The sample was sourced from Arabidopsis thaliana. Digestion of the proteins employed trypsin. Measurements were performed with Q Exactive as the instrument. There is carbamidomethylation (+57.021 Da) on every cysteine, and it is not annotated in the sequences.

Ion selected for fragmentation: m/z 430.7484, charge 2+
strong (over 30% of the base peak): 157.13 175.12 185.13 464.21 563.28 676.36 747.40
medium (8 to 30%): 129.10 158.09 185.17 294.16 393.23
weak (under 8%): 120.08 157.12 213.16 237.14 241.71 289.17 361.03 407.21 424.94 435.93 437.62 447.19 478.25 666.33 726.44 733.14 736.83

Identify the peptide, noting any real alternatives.
IAIVSSDR
Confidence: near certain, 99%

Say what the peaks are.
157.13 = a2, 158.09 = y1-NH3, 175.12 = y1, 185.13 = b2, 185.17 = internal IV-CO, 213.16 = internal IV, 447.19 = y4-NH3, 464.21 = y4, 563.28 = y5, 676.36 = y6, 747.40 = y7

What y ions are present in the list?
y1, y4, y5, y6 and y7.

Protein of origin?
ABC transporter E family member 2 (ABCE2, Q8LPJ4), residues 8 to 15.

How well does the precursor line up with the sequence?
Against the calculated m/z of 430.7454, the error is +6.9 ppm.

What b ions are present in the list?
b2.